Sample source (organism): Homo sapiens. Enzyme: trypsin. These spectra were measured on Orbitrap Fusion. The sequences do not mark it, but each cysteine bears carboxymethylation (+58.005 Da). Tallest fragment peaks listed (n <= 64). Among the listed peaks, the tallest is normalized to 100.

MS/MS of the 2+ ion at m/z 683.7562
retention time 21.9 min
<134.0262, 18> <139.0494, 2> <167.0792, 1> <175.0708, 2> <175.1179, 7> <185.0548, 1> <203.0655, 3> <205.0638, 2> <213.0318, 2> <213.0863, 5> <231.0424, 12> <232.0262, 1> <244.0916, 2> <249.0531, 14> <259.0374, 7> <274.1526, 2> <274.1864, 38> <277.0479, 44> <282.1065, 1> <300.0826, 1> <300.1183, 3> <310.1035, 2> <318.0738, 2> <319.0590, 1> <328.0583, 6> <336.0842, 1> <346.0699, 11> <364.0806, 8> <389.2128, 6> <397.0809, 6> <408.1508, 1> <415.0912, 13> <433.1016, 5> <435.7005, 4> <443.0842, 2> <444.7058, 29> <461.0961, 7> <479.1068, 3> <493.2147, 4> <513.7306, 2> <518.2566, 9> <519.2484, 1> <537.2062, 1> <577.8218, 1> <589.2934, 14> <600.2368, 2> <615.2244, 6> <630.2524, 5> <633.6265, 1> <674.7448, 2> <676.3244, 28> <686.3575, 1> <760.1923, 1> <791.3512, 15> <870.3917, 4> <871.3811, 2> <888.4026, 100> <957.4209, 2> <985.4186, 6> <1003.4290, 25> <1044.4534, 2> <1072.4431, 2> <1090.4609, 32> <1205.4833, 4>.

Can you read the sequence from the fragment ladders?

Precursor record: m/z 683.7562 | charge 2+ | neutral mass 1365.498 Da.

y series, C-terminal end first, starting from the mass of water plus a proton (19.018):
y1 175.1179: +156.1001 = R
y2 274.1864: +99.0685 = V
y3 389.2128: +115.0264 = D
y4 518.2566: +129.0438 = E
y5 589.2934: +71.0368 = A
y6 676.3244: +87.0310 = S
y7 791.3512: +115.0268 = D
y8 888.4026: +97.0514 = P
y9 1003.4290: +115.0264 = a gap consistent with D
y10 1090.4609: +87.0319 = S
y11 1205.4833: +115.0224 = D
End of the y ladder to MH+: 161.02 = C(+58.01)

b series, read from the N-terminus, starting from a proton (1.007):
b2 277.0479: +276.0406 = a gap that could be C(+58.01) + D
b3 364.0806: +87.0327 = S
b4 479.1068: +115.0262 = a gap consistent with D

What the steps support is CDS{115.0262}PDSAEDVR; they leave the rest open.

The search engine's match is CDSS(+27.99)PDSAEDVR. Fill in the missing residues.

115.0262: S(+27.99), 115.027 by calculation
Calculated mass 1365.499 Da; observed 1365.498 Da.

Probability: 0.90
Identified fragments:
a1	134.03
internal DS-28	175.07
y1	175.12
internal DS-18	185.05
internal DS	203.07
internal S(+27.99)P	213.09
a2	249.05
b2-18	259.04
y2	274.19
b2	277.05
internal SS(+27.99)P-18	282.11
internal SS(+27.99)P	300.12
a3	336.08
b3-18	346.07
b3	364.08
y3	389.21
y8-18(2+)	435.70
y8(2+)	444.71
b4-18	461.10
b4	479.11
y9-18(2+)	493.21
y4	518.26
y5	589.29
internal PDSAED	615.22
precursor-18(2+)	674.74
y6	676.32
y7	791.35
y8-18	870.39
y8-17	871.38
y8	888.40
y9-18	985.42
y9	1003.43
y10-18	1072.44
y10	1090.46
y11	1205.48